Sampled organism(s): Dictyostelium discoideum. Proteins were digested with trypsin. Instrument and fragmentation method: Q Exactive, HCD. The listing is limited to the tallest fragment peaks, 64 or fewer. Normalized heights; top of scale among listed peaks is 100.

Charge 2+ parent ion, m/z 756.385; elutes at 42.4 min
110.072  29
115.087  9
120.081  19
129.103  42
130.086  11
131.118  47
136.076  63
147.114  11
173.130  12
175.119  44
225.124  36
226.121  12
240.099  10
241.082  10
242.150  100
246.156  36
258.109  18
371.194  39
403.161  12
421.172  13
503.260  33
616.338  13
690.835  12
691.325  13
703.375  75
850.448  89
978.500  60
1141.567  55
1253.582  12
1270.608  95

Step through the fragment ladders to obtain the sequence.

The precursor's neutral mass is 1510.755 Da, given m/z 756.385 and charge 2+.

y series, C-terminal residue first, counted from water plus a proton (19.018):
y1 175.119: +156.101 = R
y2 246.156: +71.037 = A
y4 503.260: +257.104 = a gap that could be A + W, or E + Q
y5 616.338: +113.078 = L/I
y6 703.375: +87.037 = S
y7 850.448: +147.073 = F
y8 978.500: +128.052 = Q
y9 1141.567: +163.067 = Y
y10 1270.608: +129.041 = E
Gap from the last y ion to MH+: 241.15 = a gap that could be L/I + Q

b ladder as read from the N-terminus, with a proton (1.007) as the base:
b2 242.150: +241.143 = a gap that could be L/I + Q
b3 371.194: +129.044 = E

That gives {241.143}EYQFSL{257.104}AR; these steps do not settle the rest. L is written for L/I.

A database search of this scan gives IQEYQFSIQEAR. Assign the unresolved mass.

IQ accounts for the 241.143 gap (calc. 241.143).
QE accounts for the 257.104 gap (calc. 257.101).
Peptide mass: 1510.742 Da (calculated).

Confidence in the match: 0.99
Matched peaks: immonium F (120.081) | immonium Y (136.076) | y1 (175.119) | b2-NH3 (225.124) | internal QE-H2O (240.099) | b2 (242.150) | y2 (246.156) | internal QE (258.109) | b3 (371.194) | internal QEY-H2O (403.161) | internal QEY (421.172) | y4 (503.260) | y5 (616.338) | y11-H2O++ (690.835) | y11-NH3++ (691.325) | y6 (703.375) | y7 (850.448) | y8 (978.500) | y9 (1141.567) | y10-NH3 (1253.582) | y10 (1270.608)